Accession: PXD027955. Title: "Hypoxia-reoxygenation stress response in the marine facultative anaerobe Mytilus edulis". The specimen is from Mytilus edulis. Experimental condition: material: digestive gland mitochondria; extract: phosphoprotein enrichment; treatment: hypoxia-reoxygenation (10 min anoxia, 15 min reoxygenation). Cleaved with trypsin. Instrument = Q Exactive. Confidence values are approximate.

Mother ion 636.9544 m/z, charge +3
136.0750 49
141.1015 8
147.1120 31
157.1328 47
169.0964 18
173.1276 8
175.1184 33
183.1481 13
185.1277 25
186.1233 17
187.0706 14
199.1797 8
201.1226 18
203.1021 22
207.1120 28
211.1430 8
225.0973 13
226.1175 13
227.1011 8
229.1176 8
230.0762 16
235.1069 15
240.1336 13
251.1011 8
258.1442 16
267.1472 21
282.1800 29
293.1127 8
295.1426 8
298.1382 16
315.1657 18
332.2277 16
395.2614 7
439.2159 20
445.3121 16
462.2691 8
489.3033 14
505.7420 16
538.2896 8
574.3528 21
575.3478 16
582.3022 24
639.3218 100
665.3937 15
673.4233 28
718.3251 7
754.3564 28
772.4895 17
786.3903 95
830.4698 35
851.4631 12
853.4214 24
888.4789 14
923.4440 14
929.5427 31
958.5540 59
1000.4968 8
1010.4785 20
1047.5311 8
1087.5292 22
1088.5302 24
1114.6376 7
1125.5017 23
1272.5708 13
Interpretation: TEKDYFDSHFGPFYR (confidence 99%)
Modified residues: none
Formula: C90H117N21O26
Mass error: -3.4 ppm
Matched intensity: 31%
Protein match: NPC1 (MEDL_44549, A0A8S3TDE6)
Peak assignments:
639.32 y5
786.39 y6
136.08 Y immonium
175.12 y1
582.30 y4
1125.50 y9
203.10 a2
1010.48 y8
505.74 y8 2+
923.44 y7
1272.57 y10
718.33 y11 2+